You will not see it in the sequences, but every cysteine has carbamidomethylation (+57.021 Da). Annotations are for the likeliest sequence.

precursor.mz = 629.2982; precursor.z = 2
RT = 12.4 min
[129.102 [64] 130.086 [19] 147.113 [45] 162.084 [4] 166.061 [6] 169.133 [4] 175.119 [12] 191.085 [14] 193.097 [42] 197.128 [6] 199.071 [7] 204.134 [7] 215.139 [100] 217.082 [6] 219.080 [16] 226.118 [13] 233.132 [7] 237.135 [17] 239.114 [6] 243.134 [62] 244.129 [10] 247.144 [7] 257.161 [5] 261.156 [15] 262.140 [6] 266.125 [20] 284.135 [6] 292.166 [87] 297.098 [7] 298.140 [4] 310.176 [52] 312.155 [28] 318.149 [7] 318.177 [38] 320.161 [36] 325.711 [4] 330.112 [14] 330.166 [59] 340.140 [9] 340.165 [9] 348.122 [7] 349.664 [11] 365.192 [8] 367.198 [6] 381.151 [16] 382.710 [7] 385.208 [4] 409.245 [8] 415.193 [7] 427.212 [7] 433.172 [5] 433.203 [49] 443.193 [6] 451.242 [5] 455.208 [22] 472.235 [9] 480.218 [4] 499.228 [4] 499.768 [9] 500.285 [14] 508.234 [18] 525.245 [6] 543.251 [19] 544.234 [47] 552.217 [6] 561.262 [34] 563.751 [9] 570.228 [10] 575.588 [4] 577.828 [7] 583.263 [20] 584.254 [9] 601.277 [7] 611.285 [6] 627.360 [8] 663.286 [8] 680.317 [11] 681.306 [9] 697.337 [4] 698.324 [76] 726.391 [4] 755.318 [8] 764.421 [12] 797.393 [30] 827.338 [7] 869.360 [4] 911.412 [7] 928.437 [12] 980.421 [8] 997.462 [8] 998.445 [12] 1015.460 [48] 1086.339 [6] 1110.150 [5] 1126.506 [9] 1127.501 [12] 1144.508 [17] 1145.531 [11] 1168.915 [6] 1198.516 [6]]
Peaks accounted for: 129.102: y1-H2O | 130.086: y1-NH3 | 147.113: y1 | 191.085: int SM-CO | 199.071: int ES-H2O | 215.139: a2 | 217.082: int ES | 219.080: int SM | 237.135: int VH | 243.134: b2 | 244.129: y2-NH3 | 261.156: y2 | 266.125: int HQ | 312.155: b3-H2O | 318.149: int SMV | 318.177: y3 | 330.112: int ESM-H2O | 330.166: b3 | 340.165: b6-H2O^2 | 348.122: int ESM | 349.664: y6^2 | 365.192: int VHQ | 381.151: int HQN[Deamidated] | 415.193: y4-H2O | 433.203: y4 | 443.193: b4-H2O | 455.208: int SMVH | 480.218: int VHQN[Deamidated] | 499.228: b9^2 | 508.234: y9^2 | 544.234: y5-NH3 | 561.262: y5 | 563.751: y10-H2O^2 | 697.337: b6 | 698.324: y6 | 797.393: y7 | 911.412: y8-NH3 | 928.437: y8 | 980.421: b9-NH3 | 997.462: y9-H2O | 998.445: y9-NH3 | 1015.460: y9 | 1126.506: y10-H2O | 1127.501: y10-H2O M+1 | 1144.508: y10
Match: IESMVHQN[Deamidated]GNK - 99%
Modifications: deamidation on N8; Theoretical neutral mass: 1256.5819 Da; Precursor error: -0.1 ppm; Organism: Homo sapiens

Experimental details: Sample species: Homo sapiens. Sample details: clinical group: histologically normal; time: adult; material: monocytes; extract: basic reversed-phase peptide fractionation; method: basic reversed-phase fractionation, LTQ Orbitrap Elite; fraction: 25. Proteins were cut into peptides with trypsin. Fragmentation: HCD.